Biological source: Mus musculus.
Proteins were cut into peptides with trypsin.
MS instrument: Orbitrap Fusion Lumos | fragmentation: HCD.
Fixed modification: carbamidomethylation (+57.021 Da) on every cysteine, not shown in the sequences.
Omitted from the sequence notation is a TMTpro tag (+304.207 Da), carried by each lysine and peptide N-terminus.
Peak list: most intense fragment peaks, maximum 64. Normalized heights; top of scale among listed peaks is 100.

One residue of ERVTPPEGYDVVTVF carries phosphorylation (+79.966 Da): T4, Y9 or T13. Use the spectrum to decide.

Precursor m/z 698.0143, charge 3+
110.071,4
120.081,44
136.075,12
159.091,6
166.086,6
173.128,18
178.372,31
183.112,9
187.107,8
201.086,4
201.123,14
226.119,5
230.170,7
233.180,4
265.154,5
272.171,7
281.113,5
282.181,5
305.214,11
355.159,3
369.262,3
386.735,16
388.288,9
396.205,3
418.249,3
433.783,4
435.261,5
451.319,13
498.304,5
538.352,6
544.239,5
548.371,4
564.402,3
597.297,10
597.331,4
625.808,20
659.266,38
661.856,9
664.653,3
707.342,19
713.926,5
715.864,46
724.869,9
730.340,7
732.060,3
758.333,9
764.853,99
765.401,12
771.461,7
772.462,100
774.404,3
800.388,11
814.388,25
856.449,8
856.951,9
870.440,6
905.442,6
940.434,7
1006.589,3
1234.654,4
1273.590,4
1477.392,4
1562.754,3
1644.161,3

The modification lies on T4, hence ERVT(ph)PPEGYDVVTVF. Take b7^2 at 597.297, b8^2 at 625.808 and b4 at 870.440: this evidence fits T4 and not Y9. With the modification on T4 there is a fit to b8^2 at 625.808, b10^2 at 764.853 and b11^2 at 814.388; with it on T13 there is not.

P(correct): 0.99
Fragment ions: {"120.081": "imm(F)", "136.075": "imm(Y)", "166.086": "y1", "173.128": "VT-CO internal", "183.112": "VT-H2O internal", "201.123": "VT internal", "265.154": "y2", "305.214": "intact tag", "386.735": "b4-H3PO4^2", "435.261": "b5-H3PO4^2", "544.239": "PPEGY internal", "597.297": "b7^2", "625.808": "b8^2", "659.266": "PPEGYD internal", "707.342": "b9^2", "715.864": "b10-H3PO4^2", "764.853": "b10^2", "765.401": "b11-H3PO4^2", "772.462": "b4-H3PO4", "814.388": "b11^2", "870.440": "b4", "905.442": "b13-H2O^2"}